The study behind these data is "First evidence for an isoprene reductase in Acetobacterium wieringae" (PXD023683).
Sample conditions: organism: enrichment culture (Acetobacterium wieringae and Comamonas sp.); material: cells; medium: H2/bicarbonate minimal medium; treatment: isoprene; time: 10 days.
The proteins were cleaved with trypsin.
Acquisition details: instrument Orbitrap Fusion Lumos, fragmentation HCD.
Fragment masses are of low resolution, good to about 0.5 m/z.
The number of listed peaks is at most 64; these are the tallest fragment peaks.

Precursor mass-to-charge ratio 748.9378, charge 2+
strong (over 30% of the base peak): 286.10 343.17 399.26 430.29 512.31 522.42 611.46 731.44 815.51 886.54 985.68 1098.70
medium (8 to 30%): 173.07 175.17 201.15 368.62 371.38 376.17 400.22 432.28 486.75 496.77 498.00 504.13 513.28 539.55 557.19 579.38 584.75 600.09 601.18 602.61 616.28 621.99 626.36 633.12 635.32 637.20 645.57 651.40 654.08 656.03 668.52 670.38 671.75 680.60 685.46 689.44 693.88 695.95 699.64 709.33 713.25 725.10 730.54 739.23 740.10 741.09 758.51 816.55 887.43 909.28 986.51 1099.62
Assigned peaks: 343.17 is y(3) +PVK, 430.29 is y(4) +S, 758.51 is y(8), 815.51 is y(9) +G, 886.54 is y(10) +A, 985.68 is y(11) +V, 1098.70 is y(12) +L, 173.07 is b(1) +[Carbamyl]-E, 286.10 is b(2) +I, 399.26 is b(3) +L, 512.31 is b(4) +L, 611.46 is b(5) +V, 740.10 is precursor-H2O++, 400.22 is b(3) isotope, 513.28 is b(4) isotope, 816.55 is y(9) isotope, 887.43 is y(10) isotope, 986.51 is y(11) isotope, 1099.62 is y(12) isotope
Possible peptides: {"[Carbamyl]-EILLVAGGTGLSPVK": "90%"}
Mods: carbamylation on the N-terminus
Elemental formula: C67H117N17O21
Theoretical neutral mass: 1495.8610 Da
Explained intensity: 46%
Cleavages seen: 9 of 14
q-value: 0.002
Neutral mass: 1495.861 Da